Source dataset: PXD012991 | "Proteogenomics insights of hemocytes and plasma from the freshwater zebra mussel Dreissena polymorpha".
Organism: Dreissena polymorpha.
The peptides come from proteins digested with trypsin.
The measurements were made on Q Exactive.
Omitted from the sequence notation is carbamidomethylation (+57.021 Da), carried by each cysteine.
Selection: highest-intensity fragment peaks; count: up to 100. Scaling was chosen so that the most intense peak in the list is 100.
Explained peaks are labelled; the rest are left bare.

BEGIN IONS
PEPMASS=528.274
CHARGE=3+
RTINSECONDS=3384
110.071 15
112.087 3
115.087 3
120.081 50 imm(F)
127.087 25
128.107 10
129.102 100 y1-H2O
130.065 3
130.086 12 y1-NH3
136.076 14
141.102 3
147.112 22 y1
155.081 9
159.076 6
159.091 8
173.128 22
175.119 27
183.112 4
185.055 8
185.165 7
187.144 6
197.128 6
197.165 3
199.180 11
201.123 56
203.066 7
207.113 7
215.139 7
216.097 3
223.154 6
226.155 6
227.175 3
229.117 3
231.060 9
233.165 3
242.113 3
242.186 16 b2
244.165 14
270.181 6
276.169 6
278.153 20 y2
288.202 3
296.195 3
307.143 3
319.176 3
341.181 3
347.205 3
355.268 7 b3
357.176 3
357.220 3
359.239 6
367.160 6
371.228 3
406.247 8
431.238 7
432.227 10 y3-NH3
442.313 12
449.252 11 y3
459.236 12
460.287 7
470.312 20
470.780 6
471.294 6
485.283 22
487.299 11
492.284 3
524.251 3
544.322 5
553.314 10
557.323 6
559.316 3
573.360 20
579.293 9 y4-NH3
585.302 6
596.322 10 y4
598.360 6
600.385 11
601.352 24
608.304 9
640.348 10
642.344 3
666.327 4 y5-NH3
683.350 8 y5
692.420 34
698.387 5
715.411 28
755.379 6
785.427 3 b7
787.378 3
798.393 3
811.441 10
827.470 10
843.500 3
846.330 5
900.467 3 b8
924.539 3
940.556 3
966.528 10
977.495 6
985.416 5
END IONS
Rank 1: IKITVDDDSFK[Carbamyl]MK 0.90
Elemental formula: C69H115N17O23S
Monoisotopic mass: 1581.8072 Da
Share of listed intensity explained: 28%
Bonds covered: 8 of 12
Order not shown by the fragments: I1-K2, T4-D7